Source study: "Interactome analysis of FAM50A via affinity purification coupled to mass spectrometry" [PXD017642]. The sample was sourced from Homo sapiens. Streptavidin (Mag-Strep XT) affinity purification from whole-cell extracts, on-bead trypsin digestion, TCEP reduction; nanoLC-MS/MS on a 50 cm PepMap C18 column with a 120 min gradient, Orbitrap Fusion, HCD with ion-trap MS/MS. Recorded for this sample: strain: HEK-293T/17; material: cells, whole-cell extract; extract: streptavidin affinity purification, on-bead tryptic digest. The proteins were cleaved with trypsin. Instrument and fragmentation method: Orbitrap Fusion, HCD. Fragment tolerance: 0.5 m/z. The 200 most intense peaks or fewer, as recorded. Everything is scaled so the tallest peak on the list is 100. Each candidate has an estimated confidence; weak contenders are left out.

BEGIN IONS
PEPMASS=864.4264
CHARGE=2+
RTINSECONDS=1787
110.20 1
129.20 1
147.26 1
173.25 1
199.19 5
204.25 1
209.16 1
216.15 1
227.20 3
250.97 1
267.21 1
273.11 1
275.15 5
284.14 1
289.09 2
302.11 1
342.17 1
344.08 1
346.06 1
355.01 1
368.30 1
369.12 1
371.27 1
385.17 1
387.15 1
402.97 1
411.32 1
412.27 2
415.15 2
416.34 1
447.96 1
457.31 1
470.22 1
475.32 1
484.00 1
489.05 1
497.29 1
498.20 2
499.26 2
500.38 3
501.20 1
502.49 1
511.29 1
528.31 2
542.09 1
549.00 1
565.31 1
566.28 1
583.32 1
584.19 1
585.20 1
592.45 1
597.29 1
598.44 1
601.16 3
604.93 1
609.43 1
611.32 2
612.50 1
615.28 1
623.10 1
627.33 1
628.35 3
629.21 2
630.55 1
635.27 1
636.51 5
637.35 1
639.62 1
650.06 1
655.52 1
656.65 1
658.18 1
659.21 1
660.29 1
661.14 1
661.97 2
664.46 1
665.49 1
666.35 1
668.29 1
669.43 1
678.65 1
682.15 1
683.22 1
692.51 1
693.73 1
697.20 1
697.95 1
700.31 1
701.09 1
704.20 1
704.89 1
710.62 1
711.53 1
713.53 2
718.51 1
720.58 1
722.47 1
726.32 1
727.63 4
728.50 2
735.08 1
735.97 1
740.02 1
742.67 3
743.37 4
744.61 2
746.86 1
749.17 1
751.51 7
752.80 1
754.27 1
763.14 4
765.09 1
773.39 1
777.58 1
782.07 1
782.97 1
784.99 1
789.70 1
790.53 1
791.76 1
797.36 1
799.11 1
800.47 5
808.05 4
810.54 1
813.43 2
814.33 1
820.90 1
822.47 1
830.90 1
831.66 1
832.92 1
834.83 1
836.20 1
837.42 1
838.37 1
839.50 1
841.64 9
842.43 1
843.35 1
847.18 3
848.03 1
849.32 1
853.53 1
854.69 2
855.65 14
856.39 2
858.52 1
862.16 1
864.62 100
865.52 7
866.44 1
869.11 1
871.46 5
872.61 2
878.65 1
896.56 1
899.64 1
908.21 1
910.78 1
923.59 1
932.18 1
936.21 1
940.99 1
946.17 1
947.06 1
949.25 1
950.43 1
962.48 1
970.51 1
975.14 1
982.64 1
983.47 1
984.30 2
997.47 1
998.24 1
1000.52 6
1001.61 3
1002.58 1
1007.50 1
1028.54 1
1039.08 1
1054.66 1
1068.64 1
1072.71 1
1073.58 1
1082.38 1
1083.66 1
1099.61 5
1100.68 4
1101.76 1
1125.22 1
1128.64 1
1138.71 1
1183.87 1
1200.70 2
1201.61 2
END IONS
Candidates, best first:
#1 LLS(fo)DATVEKDESHAGK, strong
Modified residues: formylation on S3; Precursor error: +0.5 ppm; Backbone bonds with an ion: 14 of 15; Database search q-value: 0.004; Precursor neutral mass: 1726.838 Da
Annotation:
855.65,parent-H2O²⁺
751.51,y14²⁺
1000.52,y9
871.46,y8
1099.61,y10
275.15,y3
199.19,a2
636.51,y12²⁺
808.05,y15²⁺
727.63,b13²⁺
763.14,b14²⁺
743.37,y7
500.38,a5
1001.61,y9 13C
628.35,y6
227.20,b2
1200.70,y11
872.61,y8 13C
412.27,y4
499.26,y5
528.31,b5
1201.61,y11 13C
457.31,b4
204.25,y2
209.16,b2-H2O
110.20,Imm-H
342.17,b3
839.50,b8-H2O